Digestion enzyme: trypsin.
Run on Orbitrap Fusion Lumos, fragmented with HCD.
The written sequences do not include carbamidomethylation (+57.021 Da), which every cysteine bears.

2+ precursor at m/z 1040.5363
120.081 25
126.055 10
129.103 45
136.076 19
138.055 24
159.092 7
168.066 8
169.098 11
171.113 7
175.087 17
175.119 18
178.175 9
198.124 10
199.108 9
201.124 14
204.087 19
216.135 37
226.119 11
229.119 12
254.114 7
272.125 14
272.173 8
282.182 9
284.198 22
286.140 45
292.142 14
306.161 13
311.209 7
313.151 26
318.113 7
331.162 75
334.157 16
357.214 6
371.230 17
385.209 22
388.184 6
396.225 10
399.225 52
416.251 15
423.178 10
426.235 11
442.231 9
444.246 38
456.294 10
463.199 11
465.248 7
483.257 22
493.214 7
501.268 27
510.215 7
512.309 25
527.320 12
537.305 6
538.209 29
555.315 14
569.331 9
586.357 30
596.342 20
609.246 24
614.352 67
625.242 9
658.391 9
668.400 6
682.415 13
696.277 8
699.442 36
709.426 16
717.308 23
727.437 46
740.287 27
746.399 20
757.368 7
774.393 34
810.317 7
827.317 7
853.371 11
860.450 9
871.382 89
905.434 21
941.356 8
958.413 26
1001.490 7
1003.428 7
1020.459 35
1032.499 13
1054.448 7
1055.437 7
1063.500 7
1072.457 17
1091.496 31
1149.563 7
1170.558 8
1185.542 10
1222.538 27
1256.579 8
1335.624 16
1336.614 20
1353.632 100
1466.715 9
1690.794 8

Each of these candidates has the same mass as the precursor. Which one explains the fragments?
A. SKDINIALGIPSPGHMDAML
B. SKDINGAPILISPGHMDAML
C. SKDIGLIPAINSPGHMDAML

Option C. b and y ion matches: 6 for A, 6 for B and 14 for C.

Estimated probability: 99%
Marked peaks:
- 198.124: b(2)-H2O
- 199.108: b(2)-NH3
- 216.135: b(2)
- 282.182: internal-IPA
- 284.198: internal-IGL
- 286.140: internal-DIG
- 292.142: internal-PGH
- 313.151: b(3)-H2O
- 318.113: internal-MDA
- 331.162: b(3)
- 357.214: internal-KDI
- 396.225: internal-PAIN
- 399.225: internal-DIGL
- 416.251: a(4)
- 426.235: b(4)-H2O
- 444.246: b(4)
- 483.257: b(5)-H2O
- 501.268: b(5)
- 538.209: internal-PGHMD
- 586.357: a(6)
- 596.342: b(6)-H2O
- 609.246: internal-PGHMDA
- 614.352: b(6)
- 699.442: a(7)
- 709.426: b(7)-H2O
- 717.308: y(6)
- 727.437: b(7)
- 853.371: y(8)-H2O
- 871.382: y(8)
- 958.413: y(9)
- 1054.448: y(10)-H2O
- 1055.437: y(10)-NH3
- 1072.457: y(10)
- 1185.542: y(11)
- 1256.579: y(12)
- 1335.624: y(13)-H2O
- 1336.614: y(13)-NH3
- 1353.632: y(13)
- 1466.715: y(14)